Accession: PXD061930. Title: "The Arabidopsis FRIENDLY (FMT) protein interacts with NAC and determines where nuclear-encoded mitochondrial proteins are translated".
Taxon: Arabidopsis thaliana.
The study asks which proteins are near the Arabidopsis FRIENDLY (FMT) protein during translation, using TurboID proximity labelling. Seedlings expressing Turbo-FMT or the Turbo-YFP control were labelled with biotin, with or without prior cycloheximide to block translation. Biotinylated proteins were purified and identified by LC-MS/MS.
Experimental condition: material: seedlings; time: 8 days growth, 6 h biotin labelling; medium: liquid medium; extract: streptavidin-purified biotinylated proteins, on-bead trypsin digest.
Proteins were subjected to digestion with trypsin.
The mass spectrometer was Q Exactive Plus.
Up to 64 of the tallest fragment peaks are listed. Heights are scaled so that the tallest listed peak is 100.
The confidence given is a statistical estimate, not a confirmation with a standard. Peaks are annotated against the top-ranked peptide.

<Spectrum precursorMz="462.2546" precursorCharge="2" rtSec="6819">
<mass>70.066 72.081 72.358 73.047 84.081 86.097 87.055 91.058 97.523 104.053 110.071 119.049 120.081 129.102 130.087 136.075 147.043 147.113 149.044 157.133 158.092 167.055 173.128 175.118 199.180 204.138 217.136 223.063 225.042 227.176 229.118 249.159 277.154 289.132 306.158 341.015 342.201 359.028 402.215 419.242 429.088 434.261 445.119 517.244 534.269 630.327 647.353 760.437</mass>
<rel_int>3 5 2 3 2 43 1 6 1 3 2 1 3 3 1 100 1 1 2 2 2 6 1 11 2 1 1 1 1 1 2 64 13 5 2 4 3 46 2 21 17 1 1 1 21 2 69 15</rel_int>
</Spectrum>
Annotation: 86.097 = L/I immonium, 104.053 = M immonium, 136.075 = Y immonium, 158.092 = y1-NH3, 175.118 = y1, 199.180 = internal LL-CO, 227.176 = internal LL, 229.118 = internal LD, 249.159 = a2, 277.154 = b2, 289.132 = y2-NH3, 306.158 = y2, 342.201 = internal LLD, 402.215 = y3-NH3, 419.242 = y3, 517.244 = y4-NH3, 534.269 = y4, 630.327 = y5-NH3, 647.353 = y5, 760.437 = y6
Match: YLLDLMR
Estimated confidence: secure
Modified residues: none | Elemental formula: C42H70N10O11S | Monoisotopic mass: 922.4946 Da | Cleavages seen: 6 of 6 | Specificity: one end was not made by the enzyme | Residues the ladder does not order: none